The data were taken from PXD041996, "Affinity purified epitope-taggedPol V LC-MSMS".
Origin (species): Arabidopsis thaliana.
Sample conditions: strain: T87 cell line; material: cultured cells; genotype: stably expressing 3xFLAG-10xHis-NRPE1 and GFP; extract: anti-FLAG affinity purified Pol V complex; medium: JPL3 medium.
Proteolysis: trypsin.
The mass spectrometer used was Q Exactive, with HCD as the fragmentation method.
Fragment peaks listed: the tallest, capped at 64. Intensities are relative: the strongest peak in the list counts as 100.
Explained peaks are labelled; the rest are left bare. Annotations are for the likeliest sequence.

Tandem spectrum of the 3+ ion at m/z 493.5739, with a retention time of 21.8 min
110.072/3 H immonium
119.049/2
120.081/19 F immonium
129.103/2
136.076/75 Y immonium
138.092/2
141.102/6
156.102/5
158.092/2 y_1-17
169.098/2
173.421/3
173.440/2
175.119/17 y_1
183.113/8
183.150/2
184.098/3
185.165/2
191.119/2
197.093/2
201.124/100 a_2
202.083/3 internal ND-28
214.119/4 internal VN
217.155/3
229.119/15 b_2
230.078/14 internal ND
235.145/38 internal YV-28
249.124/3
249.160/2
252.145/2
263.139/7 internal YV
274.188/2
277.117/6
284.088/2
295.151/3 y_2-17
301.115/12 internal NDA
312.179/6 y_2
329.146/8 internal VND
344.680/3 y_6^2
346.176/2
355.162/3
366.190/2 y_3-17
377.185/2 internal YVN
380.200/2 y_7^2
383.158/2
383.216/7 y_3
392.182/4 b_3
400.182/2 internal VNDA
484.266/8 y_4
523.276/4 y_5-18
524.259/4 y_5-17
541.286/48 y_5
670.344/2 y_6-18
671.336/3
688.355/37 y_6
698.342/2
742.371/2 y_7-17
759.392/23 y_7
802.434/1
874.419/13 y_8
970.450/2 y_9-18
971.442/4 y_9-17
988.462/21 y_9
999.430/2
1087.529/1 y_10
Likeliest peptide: DLYVNDAFGTAHR
P(correct): 0.99
Close rivals: none close
PTMs: none | Calculated mass: 1477.6950 Da | Explained intensity: 87% | Bonds covered: 11 of 12 | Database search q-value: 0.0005 | Neutral mass: 1477.700 Da | Peptide ends: one end was not made by the enzyme | Order not fixed by the main ion series: D1-L2